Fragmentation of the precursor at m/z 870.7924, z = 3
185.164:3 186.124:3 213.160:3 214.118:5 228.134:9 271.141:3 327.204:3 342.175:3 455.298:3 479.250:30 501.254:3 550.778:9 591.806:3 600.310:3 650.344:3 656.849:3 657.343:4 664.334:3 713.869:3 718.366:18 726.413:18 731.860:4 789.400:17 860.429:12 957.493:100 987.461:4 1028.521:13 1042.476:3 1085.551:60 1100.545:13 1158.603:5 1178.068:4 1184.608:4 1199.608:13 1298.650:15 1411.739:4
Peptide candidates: {"IVK(+114.04)SNC(+57.02)NVAVINVGAPAAGMNAAVR": "high, 99%"}
Modified residues: a diglycine remnant of ubiquitin on K3 and carbamidomethylation on C6 | Formula: C109H188N36O34S2 | Calculated monoisotopic mass: 2609.3530 Da | Share of listed intensity explained: 87% | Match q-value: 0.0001
Explained peaks: 718.366 -> y7, 789.400 -> y8, 860.429 -> y9, 957.493 -> y10, 479.250 -> y10^2, 1028.521 -> y11, 1085.551 -> y12, 1184.608 -> y13, 1298.650 -> y14, 1411.739 -> y15, 213.160 -> b2, 455.298 -> b3, 1100.545 -> b9, 550.778 -> b9^2, 1199.608 -> b10, 600.310 -> b10^2, 656.849 -> b11^2, 713.869 -> b12^2, 591.806 -> b10-NH3^2, 185.164 -> a2, 186.124 -> internal NV-CO, 214.118 -> internal NV, 228.134 -> internal IN, 271.141 -> internal NVG, 327.204 -> internal VIN, 342.175 -> internal NVGA

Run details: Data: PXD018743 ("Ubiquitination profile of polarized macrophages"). The origin of the sample is Mus musculus. Conditions of this sample: material: macrophages; treatment: interleukin-4; extract: K-ε-GG ubiquitin remnant peptide enrichment. Proteolysis: trypsin. Run on Q Exactive, fragmented with HCD.